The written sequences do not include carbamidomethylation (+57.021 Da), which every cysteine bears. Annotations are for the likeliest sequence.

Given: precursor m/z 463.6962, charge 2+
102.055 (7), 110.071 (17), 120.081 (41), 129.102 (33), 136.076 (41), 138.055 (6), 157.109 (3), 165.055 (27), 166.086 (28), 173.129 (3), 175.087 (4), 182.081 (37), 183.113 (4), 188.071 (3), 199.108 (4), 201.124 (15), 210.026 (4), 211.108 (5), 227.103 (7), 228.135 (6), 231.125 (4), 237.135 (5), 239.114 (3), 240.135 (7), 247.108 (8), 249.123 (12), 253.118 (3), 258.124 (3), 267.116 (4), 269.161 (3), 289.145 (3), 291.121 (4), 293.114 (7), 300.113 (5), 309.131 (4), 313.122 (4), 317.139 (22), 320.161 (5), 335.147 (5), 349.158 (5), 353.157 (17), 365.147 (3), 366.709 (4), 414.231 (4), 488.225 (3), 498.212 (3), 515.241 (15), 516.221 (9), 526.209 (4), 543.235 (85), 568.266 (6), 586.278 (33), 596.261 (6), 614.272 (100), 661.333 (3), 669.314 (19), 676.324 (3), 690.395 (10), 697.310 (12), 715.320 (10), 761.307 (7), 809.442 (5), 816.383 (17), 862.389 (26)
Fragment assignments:
102.055: imm E
120.081: imm F
166.086: y1
249.123: y2-CH4SO
289.145: a2
300.113: b2-NH3
313.122: y2
317.139: b2
320.161: y3-CH4SO
515.241: a4
526.209: b4-NH3
543.235: b4
586.278: a5
596.261: b5-H2O
614.272: b5
697.310: b6-CH4SO
761.307: b6
Possible sequences:
1) RCPEAM(ox)F	95%
Theoretical neutral mass: 925.3786 Da
Explained intensity: 48%
Bonds covered: 4 of 6
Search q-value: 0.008
Source protein: Actin-1 (act-1, P0DM41)
Protein positions: 257-263
Species: Caenorhabditis elegans
Order taken from the database: R1-C2, P3-E4

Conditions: The biological material was derived from Caenorhabditis elegans. The sample was digested using chymotrypsin.